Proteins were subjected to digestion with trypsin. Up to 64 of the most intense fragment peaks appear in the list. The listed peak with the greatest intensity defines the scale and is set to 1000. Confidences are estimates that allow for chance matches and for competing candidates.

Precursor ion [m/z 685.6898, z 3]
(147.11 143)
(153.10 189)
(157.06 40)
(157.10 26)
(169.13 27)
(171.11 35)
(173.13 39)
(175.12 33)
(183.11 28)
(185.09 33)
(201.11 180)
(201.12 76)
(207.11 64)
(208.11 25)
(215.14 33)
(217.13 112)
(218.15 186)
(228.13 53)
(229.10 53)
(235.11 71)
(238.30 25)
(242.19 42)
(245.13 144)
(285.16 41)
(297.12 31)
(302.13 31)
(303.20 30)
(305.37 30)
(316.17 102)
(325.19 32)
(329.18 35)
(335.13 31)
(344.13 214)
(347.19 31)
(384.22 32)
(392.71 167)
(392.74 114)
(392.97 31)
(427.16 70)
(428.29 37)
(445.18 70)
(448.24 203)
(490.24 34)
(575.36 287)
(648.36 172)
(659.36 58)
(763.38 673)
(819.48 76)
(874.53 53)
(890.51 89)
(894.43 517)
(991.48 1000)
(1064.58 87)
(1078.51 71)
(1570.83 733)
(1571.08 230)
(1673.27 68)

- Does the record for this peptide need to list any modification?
  No, none.

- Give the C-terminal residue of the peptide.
  Lysine, written K.

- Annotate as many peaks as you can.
  - y1 +K, 147.11
- y2 +A, 218.15
- y3 +E, 347.19
- y4 +T, 448.24
- y6 +TV, 648.36
- y7 +D, 763.38
- y8 +M, 894.43
- y9 +P, 991.48
- y10 +S, 1078.51
- b2 +FS, 235.11
- b5 +LKV, 575.36
- b7 +PF, 819.48
- b8 +A, 890.51
- b10 +SS, 1064.58
- y2-NH3, 201.12
- y3-H2O, 329.18
- y6-NH3²⁺, 316.17
- a2, 207.11
- internal SP-CO, 157.10
- internal SP, 185.09
- internal PM-CO, 201.11
- internal PF-CO, 217.13
- internal PM, 229.10
- internal LK, 242.19
- internal PF, 245.13
- internal TEA, 302.13
- internal PMD, 344.13
- internal SLKV, 428.29
- internal PMDT, 445.18

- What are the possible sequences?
  FSLKVPFASSPMDTVTEAK [99%]

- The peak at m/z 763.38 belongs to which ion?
  For m/z 763.38, the assignment is y7: the last 7 residues (DTVTEAK), charge 1+.

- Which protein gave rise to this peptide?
  Inosine-5'-monophosphate dehydrogenase (G4V9I5), residues 54 to 72.